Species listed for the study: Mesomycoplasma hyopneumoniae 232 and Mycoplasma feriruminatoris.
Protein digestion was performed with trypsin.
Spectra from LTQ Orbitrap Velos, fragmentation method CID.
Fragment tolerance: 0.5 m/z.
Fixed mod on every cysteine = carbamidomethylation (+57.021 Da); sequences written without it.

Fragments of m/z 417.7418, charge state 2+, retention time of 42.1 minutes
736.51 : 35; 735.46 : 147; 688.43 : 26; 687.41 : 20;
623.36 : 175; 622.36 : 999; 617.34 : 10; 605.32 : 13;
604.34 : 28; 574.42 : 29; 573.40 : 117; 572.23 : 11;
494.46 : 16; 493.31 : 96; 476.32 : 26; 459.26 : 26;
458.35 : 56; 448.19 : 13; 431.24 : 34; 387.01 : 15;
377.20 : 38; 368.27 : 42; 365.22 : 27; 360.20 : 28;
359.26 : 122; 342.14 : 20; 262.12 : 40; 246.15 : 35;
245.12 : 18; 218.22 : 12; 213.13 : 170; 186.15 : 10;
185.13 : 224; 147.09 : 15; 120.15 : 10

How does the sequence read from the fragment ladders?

The neutral mass is 833.469 Da for the 2+ precursor at m/z 417.7418.

The y series is read from the C-terminus and starts from water plus a proton (19.018):
y1 147.09: +128.07 = K/Q
y2 218.22: +71.13 = A
y3 365.22: +147.00 = F
y4 493.31: +128.09 = K/Q
y5 622.36: +129.05 = E
y6 735.46: +113.10 = L/I
Step from the final y ion to the whole peptide (MH+): 99.02 = V

b ladder from the N-terminus, baseline proton = 1.007:
b2 213.13: +212.12 = a gap (could be D + P, or L/I + V, in either order)
b3 342.14: +129.01 = E
b5 617.34: +275.20 = a gap (could be C(+57.02) + D, or F + K/Q, or K/Q + M(+15.99), in either order)
b6 688.43: +71.09 = A
What remains between the final b ion and the whole peptide (MH+, less water)? 128.04 = K/Q

The peptide that matches is VLEQFAK, with a calculated mass of 833.465 Da. The masses do not tell L from I or K from Q, so that choice is not read from the ladders.

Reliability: high
Fragment ions:
622.36	y5
185.13	a2
623.36	y5 iso1
213.13	b2
735.46	y6
359.26	y6-H2O 2+
493.31	y4
368.27	y6 2+
736.51	y6 iso1
604.34	y5-H2O
365.22	y3
688.43	b6
476.32	y4-NH3
342.14	b3
494.46	y4 iso1
147.09	y1
218.22	y2
120.15	F immonium
617.34	b5